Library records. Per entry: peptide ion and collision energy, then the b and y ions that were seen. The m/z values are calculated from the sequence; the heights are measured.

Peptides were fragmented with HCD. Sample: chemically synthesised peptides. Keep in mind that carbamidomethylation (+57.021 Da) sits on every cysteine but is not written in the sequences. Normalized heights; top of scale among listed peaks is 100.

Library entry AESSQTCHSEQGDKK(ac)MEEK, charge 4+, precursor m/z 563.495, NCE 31
(684.298 100) (y(17)+++)
(201.087 42) (b(2))
(874.883 33) (y(14)++)
(655.288 29) (y(16)+++)
(824.359 19) (y(13)++)
(744.343 16) (y(12)++)
(583.591 15) (y(14)+++)
(276.155 14) (y(2))
(938.912 13) (y(15)++)
(675.814 9) (y(11)++)
(147.113 8) (y(1))
(626.277 7) (y(15)+++)
(706.344 7) (y(5))
(567.777 4) (y(9)++)
(727.312 3) (y(18)+++)
(834.439 3) (y(6))
(1006.487 3) (y(8))
(405.198 2) (y(3))
(496.565 2) (y(12)+++)

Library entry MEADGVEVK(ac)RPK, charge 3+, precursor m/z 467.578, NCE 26
(570.822 100) (y(10)++)
(635.344 82) (y(11)++)
(477.790 25) (y(8)++)
(798.483 23) (y(6))
(261.090 22) (b(2))
(535.304 17) (y(9)++)
(570.372 13) (y(4))
(669.441 12) (y(5))
(400.267 7) (y(3))
(399.745 6) (y(6)++)
(244.166 4) (y(2))
(954.573 4) (y(8))
(335.224 3) (y(5)++)
(332.127 2) (b(3))
(1069.600 2) (y(9))
(449.279 1) (y(7)++)
(603.244 1) (b(6))

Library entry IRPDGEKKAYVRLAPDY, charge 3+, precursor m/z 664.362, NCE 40
(482.272 100) (b(4))
(1067.552 79) (y(9))
(796.431 62) (b(7))
(270.192 56) (b(2))
(668.336 52) (b(6))
(996.515 45) (y(8))
(182.081 36) (y(1))
(394.161 36) (y(3))
(833.452 33) (y(7))
(498.285 23) (b(9)++)
(707.402 20) (b(12)++)
(905.502 18) (b(16)++)
(539.294 17) (b(5))
(297.108 15) (y(2))
(1195.647 15) (y(10))
(734.383 12) (y(6))
(462.767 11) (b(8)++)
(799.462 11) (b(14)++)
(629.351 8) (b(11)++)
(763.944 8) (b(13)++)
(924.526 8) (b(8))
(579.817 5) (b(10)++)
(465.198 3) (y(4))
(367.245 2) (b(3))

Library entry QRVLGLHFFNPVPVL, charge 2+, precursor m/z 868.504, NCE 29
(606.835 100) (b(10)++)
(655.362 75) (b(11)++)
(328.223 72) (y(3))
(704.896 63) (b(12)++)
(1408.785 50) (b(12))
(1212.664 15) (b(10))
(476.280 13) (b(8)++)
(402.746 11) (b(7)++)
(667.425 10) (b(6))
(804.484 10) (b(7))
(549.814 9) (b(9)++)
(802.957 9) (b(14)++)
(1098.621 8) (b(9))
(753.422 6) (b(13)++)
(951.552 6) (b(8))
(524.344 5) (y(5))
(231.170 4) (y(2))
(497.319 4) (b(4))
(638.387 2) (y(6))
(1069.583 2) (y(9))
(285.167 1) (b(2))
(384.235 1) (b(3))
(554.341 1) (b(5))

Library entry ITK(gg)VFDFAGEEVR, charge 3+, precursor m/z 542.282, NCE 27
(589.294 100) (y(5))
(660.331 42) (y(6))
(818.441 19) (b(6))
(403.230 12) (y(3))
(532.273 11) (y(4))
(807.400 11) (y(7))
(965.509 10) (b(7))
(705.854 9) (y(11)++)
(215.139 7) (b(2))
(274.187 7) (y(2))
(330.669 6) (y(6)++)
(756.378 6) (y(12)++)
(922.427 6) (y(8))
(1069.495 6) (y(9))
(556.345 5) (b(4))
(175.119 4) (y(1))
(483.258 4) (b(7)++)
(404.203 3) (y(7)++)
(409.724 3) (b(6)++)
(703.414 3) (b(5))
(295.151 2) (y(5)++)
(457.277 2) (b(3))
(1168.563 2) (y(10))
(518.777 1) (b(8)++)
(1036.546 1) (b(8))

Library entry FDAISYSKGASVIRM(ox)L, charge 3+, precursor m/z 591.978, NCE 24
(664.356 100) (y(12)++)
(756.416 62) (y(14)++)
(263.103 37) (b(2))
(334.140 35) (b(3))
(720.898 32) (y(13)++)
(813.930 22) (y(15)++)
(620.840 14) (y(11)++)
(539.308 7) (y(10)++)
(548.323 7) (y(4))
(447.224 6) (b(4))
(734.423 5) (y(6))
(862.482 5) (y(8))
(435.238 3) (y(3))
(495.792 3) (y(9)++)
(647.391 2) (y(5))
(367.715 1) (y(6)++)
(534.256 1) (b(5))
(805.460 1) (y(7))

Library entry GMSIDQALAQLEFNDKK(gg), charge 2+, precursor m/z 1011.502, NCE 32
(1206.611 100) (y(9))
(765.389 59) (y(5))
(1319.695 58) (y(10))
(894.432 52) (y(6))
(389.251 49) (y(2))
(1007.516 47) (y(7))
(618.321 44) (y(4))
(1390.733 36) (y(11))
(504.278 35) (y(3))
(276.101 29) (b(3))
(1135.574 29) (y(8))
(261.156 27) (y(1))
(1633.818 22) (y(13))
(189.069 16) (b(2))
(703.308 15) (b(7))
(817.413 9) (y(13)++)
(1518.791 9) (y(12))
(504.212 8) (b(5))

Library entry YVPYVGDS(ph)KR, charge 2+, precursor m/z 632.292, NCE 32
(501.226 100) (y(8)++)
(1001.445 44) (y(8))
(741.329 42) (y(6))
(642.261 30) (y(5))
(263.139 19) (b(2))
(303.214 19) (y(2))
(360.192 18) (b(3))
(175.119 15) (y(1))
(470.212 8) (y(3))
(371.168 5) (y(6)++)
(550.760 2) (y(9)++)
(523.255 1) (b(4))
(585.239 1) (y(4))

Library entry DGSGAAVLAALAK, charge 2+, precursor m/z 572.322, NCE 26
(756.498 100) (y(8))
(586.392 77) (y(6))
(685.461 72) (y(7))
(388.146 48) (b(5))
(884.556 42) (y(10))
(473.308 37) (y(5))
(260.088 32) (b(3))
(459.183 32) (b(6))
(827.535 25) (y(9))
(402.271 21) (y(4))
(173.056 20) (b(2))
(218.150 18) (y(2))
(558.252 17) (b(7))
(317.109 13) (b(4))
(331.234 12) (y(3))
(486.298 9) (y(11)++)
(147.113 8) (y(1))
(671.336 6) (b(8))
(971.588 6) (y(11))
(742.373 4) (b(9))
(813.410 3) (b(10))
(378.753 2) (y(8)++)
(414.271 2) (y(9)++)
(442.782 2) (y(10)++)
(514.809 2) (y(12)++)
(926.494 2) (b(11))

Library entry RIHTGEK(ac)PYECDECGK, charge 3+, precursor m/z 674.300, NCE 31
(1157.424 100) (y(9))
(432.738 93) (b(7)++)
(864.469 74) (b(7))
(579.216 51) (y(9)++)
(694.363 50) (b(6))
(897.308 43) (y(7))
(768.265 39) (y(6))
(1060.371 33) (y(8))
(407.251 20) (b(3))
(364.165 13) (y(3))
(481.264 13) (b(8)++)
(493.208 10) (y(4))
(608.234 10) (y(5))
(664.268 10) (y(10)++)
(347.685 8) (b(6)++)
(508.299 8) (b(4))
(204.134 7) (y(2))
(565.320 7) (b(5))
(562.796 6) (b(9)++)
(627.317 5) (b(10)++)
(764.846 3) (b(12)++)
(147.113 2) (y(1))
(254.653 2) (b(4)++)
(1124.585 2) (b(9))

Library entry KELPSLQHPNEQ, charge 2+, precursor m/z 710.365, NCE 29
(1049.501 100) (y(9))
(487.215 81) (y(4))
(371.229 80) (b(3))
(933.515 58) (b(8))
(147.076 52) (y(1))
(637.330 39) (b(11)++)
(624.274 25) (y(5))
(1162.585 22) (y(10))
(525.254 19) (y(9)++)
(572.809 19) (b(10)++)
(258.145 16) (b(2))
(581.796 16) (y(10)++)
(796.456 14) (b(7))
(1291.628 12) (y(11))
(390.162 10) (y(3))
(668.398 9) (b(6))
(952.448 8) (y(8))
(276.119 7) (y(2))
(752.332 7) (y(6))
(865.416 7) (y(7))
(1144.611 5) (b(10))
(467.261 4) (b(8)++)
(555.314 2) (b(5))